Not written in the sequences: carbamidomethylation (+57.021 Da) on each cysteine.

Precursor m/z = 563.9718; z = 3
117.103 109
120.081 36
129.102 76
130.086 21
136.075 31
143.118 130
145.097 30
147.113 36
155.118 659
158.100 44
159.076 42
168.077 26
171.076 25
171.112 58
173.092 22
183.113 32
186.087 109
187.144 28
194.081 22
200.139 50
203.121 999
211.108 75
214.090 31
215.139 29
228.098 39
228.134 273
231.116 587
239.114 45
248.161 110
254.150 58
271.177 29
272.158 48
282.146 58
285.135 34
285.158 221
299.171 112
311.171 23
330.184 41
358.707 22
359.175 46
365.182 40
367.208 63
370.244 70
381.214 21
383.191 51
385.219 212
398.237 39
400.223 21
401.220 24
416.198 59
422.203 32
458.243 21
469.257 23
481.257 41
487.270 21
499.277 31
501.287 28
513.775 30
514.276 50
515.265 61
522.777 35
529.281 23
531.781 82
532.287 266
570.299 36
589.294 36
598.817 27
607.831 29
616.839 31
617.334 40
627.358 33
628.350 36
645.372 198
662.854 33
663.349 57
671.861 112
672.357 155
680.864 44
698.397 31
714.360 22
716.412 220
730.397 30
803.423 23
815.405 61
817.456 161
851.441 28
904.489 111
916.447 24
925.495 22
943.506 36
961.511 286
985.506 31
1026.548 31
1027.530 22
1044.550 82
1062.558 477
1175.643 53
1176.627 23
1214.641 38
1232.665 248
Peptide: VMVQGITGSTALFHTK
Confidence in the match: near certain, 99%
Modifications: none
Monoisotopic mass: 1688.8920 Da
Error: +0.9 ppm
Share of listed intensity explained: 76%
Cleavages seen: 14 of 15
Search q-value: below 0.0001
Source protein: Succinate--CoA ligase [ADP-forming] subunit alpha (sucD, P66866)
Location: 11-26
Organism: Staphylococcus aureus
Observed mass: 1688.894 Da
Order not fixed by the main ion series: V1-M2
Assigned peaks: {"y1": 147.113, "y2": 248.161, "y3": 385.219, "y4": 532.287, "y5": 645.372, "y6": 716.412, "y6^2": 358.707, "y7": 817.456, "y8": 904.489, "y9": 961.511, "y9^2": 481.257, "y10": 1062.558, "y10^2": 531.781, "y11": 1175.643, "y12": 1232.665, "y12^2": 616.839, "y13^2": 680.864, "y14^2": 730.397, "b2": 231.116, "b3": 330.184, "b4": 458.243, "b5": 515.265, "b6": 628.350, "y1-H2O": 129.102, "y1-NH3": 130.086, "y3-H2O": 367.208, "y4-H2O": 514.276, "y5-H2O": 627.358, "y6-H2O": 698.397, "y7-H2O^2": 400.223, "y9-H2O": 943.506, "y10-H2O": 1044.550, "y10-H2O^2": 522.777, "y12-H2O^2": 607.831, "y13-H2O^2": 671.861, "y13-NH3^2": 672.357, "b11-H2O": 1027.530, "a2": 203.121, "a5": 487.270, "GI-CO internal": 143.118, "TA-CO internal": 145.097, "TG internal": 159.076, "GI internal": 171.112, "TA internal": 173.092, "QG internal": 186.087, "IT-CO internal": 187.144, "VQ-CO internal": 200.139, "IT internal": 215.139, "VQ internal": 228.134, "HT internal": 239.114, "GIT-H2O internal": 254.150, "GIT internal": 272.158, "FH internal": 285.135, "VQG internal": 285.158, "QGI internal": 299.171, "MVQ internal": 359.175, "VQGI internal": 398.237, "MVQG internal": 416.198, "ALFH internal": 469.257, "imm F": 120.081}

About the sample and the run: Species sampled: Staphylococcus aureus. Conditions of this sample: material: cytoplasmic proteins; method: label-free nanoLC-MS/MS. Digested with trypsin.